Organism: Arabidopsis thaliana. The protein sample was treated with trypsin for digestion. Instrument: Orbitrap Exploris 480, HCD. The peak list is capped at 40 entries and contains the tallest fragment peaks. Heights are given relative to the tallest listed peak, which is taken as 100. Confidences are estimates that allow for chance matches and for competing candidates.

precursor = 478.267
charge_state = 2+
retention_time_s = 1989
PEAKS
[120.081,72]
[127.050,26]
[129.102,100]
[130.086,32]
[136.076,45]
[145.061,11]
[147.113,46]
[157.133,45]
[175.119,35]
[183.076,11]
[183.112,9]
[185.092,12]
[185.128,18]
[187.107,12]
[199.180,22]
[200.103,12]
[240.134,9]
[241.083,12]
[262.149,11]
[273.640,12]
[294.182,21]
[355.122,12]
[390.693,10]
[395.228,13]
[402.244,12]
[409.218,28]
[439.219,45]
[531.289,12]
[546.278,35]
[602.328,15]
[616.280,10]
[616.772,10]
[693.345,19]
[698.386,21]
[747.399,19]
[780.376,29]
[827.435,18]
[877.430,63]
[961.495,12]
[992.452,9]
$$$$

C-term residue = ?
Lysine, i.e. K.

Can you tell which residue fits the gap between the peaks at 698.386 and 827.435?
A difference of 129.049 is observed; it matches glutamate (E), residue mass 129.043.

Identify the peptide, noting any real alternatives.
{"KEGFVTFK": "99%"}

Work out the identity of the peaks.
120.081	imm. F
129.102	y1-H2O
130.086	y1-NH3
147.113	y1
240.134	b2-H2O
294.182	y2
395.228	y3
698.386	y6
827.435	y7

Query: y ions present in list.
y1, y2, y3, y6 and y7.